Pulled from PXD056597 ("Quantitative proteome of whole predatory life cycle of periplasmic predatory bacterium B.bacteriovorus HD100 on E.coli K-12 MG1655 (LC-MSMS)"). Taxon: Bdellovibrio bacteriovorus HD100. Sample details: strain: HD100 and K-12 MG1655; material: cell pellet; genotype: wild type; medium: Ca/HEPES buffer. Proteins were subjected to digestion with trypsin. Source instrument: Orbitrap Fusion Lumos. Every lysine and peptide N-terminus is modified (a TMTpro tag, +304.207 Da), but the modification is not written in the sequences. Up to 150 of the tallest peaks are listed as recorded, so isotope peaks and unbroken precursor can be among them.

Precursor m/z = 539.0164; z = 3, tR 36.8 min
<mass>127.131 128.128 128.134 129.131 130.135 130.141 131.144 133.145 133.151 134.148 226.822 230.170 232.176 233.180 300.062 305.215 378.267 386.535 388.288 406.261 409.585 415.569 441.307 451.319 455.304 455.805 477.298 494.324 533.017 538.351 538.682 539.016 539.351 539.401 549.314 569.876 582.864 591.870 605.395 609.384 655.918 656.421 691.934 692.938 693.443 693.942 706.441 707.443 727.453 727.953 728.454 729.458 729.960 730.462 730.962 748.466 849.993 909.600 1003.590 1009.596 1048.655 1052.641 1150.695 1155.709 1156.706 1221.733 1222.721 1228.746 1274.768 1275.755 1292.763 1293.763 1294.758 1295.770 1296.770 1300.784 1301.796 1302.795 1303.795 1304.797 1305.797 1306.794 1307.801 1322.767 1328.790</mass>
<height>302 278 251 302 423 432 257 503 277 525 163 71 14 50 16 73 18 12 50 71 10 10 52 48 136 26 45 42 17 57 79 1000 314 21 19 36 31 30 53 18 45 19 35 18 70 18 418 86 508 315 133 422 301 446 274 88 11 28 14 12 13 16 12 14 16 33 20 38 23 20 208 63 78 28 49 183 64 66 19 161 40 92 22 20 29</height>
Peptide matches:
* TAKPASK (0.99)
Mods: only the fixed ones; Elemental formula: C54[13C]21H130N12[15N]6O19; Precursor mass error: -0.8 ppm; Matched intensity: 56%; Source protein: Putative pseudouridylate synthase (Bd3264, Q6MIA3); Position in protein: 243-249; Species: Bdellovibrio bacteriovorus
Fragment annotation: 127.131 tag reporter, 128.128 tag reporter, 128.134 tag reporter, 129.131 tag reporter, 130.135 tag reporter, 130.141 tag reporter, 131.144 tag reporter, 133.145 tag reporter, 133.151 tag reporter, 134.148 tag reporter, 305.215 tag ion, 378.267 a1, 406.261 b1, 451.319 y1, 455.304 b3^2, 455.805 b3^2 M+1, 477.298 b2, 533.017 prec-H2O^3, 539.016 prec^3, 539.351 prec^3 M+1, 569.876 y5^2, 582.864 b6^2, 605.395 y6^2, 609.384 y3, 706.441 y4, 707.443 y4 M+1, 909.600 b3